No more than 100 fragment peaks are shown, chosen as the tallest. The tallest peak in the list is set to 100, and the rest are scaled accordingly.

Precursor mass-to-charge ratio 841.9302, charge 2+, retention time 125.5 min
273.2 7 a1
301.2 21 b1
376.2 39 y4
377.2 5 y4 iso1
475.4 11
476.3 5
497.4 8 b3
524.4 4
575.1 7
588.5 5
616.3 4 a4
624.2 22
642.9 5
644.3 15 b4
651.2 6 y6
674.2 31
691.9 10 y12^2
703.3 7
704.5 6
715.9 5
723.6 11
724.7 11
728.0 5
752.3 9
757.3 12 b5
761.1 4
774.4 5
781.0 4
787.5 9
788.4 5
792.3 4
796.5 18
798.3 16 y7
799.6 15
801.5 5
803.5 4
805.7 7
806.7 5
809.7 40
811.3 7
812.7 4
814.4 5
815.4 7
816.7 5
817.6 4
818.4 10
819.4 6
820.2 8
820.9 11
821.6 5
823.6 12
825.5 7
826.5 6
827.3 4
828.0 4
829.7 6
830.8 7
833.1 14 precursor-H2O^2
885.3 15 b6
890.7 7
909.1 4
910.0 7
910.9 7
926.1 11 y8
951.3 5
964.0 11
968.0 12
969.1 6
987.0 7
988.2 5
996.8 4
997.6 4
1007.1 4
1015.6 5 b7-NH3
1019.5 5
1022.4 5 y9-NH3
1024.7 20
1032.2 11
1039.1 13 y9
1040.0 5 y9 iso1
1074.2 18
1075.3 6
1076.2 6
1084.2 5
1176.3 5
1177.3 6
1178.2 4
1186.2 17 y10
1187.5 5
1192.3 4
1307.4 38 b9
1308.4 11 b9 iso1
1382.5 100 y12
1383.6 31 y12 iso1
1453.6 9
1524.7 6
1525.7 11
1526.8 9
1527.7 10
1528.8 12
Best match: (+229.16)-APVFLQFC(+57.02)DSGGR
Certainty: 99%
Elemental formula: C72[13C]4H116N19[15N]O21S | Calculated mass: 1681.8449 Da | Share of listed intensity explained: 40% | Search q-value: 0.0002 | From protein: Membralin (TMEM259, Q4ZIN3) | Protein positions: 122-134 | Order not shown by the fragments: P2-V3, C8-D9, S10-R13

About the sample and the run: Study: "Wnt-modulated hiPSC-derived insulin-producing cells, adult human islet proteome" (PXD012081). The material is from Homo sapiens. The sample: run type: fraction series; material: hiPSC-derived pancreatic endocrine cells and adult pancreatic islets (mixed in TMT pool); extract: basic pH reversed-phase peptide fraction. Protease: trypsin. Instrument used: Orbitrap Fusion. Fragmentation used: CID. Low-resolution MS/MS; allow 0.5 m/z on fragment masses.